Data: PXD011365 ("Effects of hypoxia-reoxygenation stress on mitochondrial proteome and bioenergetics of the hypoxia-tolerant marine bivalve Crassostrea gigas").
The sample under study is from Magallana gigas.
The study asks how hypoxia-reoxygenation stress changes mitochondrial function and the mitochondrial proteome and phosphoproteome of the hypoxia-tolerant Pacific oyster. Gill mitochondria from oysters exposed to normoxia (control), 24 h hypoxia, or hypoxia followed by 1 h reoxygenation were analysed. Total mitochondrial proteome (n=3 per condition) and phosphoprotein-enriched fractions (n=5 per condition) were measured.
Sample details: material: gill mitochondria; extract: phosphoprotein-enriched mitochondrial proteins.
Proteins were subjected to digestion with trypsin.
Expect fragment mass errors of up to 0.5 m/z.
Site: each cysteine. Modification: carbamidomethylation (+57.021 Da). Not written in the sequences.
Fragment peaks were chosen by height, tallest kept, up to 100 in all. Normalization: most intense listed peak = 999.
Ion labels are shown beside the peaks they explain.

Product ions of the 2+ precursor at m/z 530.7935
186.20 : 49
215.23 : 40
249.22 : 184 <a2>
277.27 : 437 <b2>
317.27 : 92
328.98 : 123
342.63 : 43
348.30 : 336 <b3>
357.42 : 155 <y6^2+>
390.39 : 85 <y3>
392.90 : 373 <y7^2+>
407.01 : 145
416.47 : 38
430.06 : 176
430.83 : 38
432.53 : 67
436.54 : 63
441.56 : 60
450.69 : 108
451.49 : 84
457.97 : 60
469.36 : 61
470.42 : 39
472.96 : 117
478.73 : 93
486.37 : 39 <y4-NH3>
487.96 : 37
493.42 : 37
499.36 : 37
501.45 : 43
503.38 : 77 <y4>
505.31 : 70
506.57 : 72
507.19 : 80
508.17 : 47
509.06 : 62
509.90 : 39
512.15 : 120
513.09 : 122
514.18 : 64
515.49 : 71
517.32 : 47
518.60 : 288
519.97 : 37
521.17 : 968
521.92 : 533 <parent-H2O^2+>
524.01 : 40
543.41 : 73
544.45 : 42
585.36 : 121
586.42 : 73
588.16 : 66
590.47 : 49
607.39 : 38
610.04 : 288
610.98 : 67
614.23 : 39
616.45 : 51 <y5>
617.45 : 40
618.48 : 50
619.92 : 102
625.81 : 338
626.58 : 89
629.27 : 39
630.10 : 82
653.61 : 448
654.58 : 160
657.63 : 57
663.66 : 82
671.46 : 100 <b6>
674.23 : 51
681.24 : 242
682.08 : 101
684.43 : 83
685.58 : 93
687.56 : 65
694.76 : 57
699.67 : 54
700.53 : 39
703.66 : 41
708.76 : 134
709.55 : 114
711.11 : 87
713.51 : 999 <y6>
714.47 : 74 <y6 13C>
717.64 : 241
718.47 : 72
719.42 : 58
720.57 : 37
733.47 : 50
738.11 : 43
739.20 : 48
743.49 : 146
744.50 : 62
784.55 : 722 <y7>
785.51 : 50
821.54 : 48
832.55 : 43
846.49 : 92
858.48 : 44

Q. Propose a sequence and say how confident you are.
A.
1. FEAPLLNTR (confidence 99%)

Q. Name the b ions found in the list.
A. b2, b3 and b6.

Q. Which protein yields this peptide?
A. NADH-ubiquinone oxidoreductase 75 kDa subunit, mitochondrial (CGI_10021398, K1RIT6), residues 415 to 423 (not unique: other genes encoding it, 2).